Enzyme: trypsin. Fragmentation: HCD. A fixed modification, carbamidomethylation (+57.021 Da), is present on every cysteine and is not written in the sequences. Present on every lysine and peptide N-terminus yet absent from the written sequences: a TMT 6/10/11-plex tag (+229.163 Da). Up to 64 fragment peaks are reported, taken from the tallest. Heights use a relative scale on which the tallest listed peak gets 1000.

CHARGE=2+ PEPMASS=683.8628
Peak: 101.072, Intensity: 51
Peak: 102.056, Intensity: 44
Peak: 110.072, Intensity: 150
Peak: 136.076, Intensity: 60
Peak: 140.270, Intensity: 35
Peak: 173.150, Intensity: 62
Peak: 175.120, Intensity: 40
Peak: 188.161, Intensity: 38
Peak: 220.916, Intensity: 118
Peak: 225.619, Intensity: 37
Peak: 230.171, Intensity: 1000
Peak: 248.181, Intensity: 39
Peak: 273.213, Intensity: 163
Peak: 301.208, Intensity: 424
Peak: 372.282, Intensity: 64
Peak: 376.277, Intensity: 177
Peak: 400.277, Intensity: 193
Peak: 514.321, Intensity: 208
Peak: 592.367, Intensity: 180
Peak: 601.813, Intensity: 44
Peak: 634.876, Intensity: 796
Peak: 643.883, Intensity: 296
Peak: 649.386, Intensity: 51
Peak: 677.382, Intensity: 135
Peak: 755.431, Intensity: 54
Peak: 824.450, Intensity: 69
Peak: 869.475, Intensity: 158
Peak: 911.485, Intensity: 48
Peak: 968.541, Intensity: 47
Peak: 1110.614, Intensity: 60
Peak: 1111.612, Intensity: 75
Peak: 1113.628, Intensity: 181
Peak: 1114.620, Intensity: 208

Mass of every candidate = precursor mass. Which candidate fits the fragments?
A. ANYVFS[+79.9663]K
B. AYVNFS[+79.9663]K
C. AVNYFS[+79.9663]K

Candidate C.

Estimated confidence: high
What each peak is:
136.076: immonium Y
230.171: cleaved tag
273.213: a1
301.208: b1
372.282: a2
376.277: y1
400.277: b2
514.321: b3
592.367: y3-H3PO4
634.876: precursor-H3PO4(2+)
649.386: a4
677.382: b4
755.431: y4-H3PO4
824.450: b5
869.475: y5-H3PO4
968.541: y6-H3PO4